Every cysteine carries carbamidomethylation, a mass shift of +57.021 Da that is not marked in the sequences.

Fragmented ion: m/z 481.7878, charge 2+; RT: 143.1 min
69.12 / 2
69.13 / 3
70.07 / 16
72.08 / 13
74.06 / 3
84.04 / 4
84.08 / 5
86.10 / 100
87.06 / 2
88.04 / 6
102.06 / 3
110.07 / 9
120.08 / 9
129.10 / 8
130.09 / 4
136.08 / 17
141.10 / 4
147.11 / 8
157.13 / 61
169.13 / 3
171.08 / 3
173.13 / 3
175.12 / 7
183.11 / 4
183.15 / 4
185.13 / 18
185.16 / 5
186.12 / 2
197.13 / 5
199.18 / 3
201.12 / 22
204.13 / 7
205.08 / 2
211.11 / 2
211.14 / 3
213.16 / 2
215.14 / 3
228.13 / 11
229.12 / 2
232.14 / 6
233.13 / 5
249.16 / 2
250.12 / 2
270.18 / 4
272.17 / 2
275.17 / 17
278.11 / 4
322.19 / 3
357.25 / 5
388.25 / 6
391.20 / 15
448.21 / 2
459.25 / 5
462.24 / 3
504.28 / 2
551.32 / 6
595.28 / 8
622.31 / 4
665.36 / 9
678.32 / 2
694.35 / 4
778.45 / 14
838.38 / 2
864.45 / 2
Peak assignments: 147.11 y(1) +K; 204.13 y(2) +G; 275.17 y(3) +A; 388.25 y(4) +I; 551.32 y(5) +Y; 665.36 y(6) +N; 778.45 y(7) +L; 185.13 b(2) +AI; 129.10 y(1)-18; 130.09 y(1)-17; 186.12 y(2)-18; 157.13 a(2); 228.13 int LN; 250.12 int NY-28; 278.11 int NY; 391.20 int LNY; 462.24 int NYIA; 504.28 int ILNY; 84.08 immonium K-17; 86.10 immonium L/I; 87.06 immonium N; 136.08 immonium Y
Candidates:
1. AILNYIAGK (0.99)
PTMs: none
Formula: C45H75N11O12
Calculated mass: 961.5597 Da
Error: +1.4 ppm
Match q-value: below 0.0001
Observed mass: 961.561 Da
Another precursor seems to contribute: VGLVFTDGR (2+), giving 175.12 y(1); 232.14 y(2); 270.18 b(3); 448.21 y(4); 595.28 y(5); 694.35 y(6); 864.45 y(8)

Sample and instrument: Sample source (organism): Danio rerio. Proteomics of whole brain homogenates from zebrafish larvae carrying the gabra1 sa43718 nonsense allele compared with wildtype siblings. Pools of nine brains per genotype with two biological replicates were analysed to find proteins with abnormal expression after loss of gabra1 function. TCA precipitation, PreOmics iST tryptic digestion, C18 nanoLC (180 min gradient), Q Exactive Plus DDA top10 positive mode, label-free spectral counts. Conditions of this sample: material: whole brain homogenate. Peptides were generated by digestion with trypsin.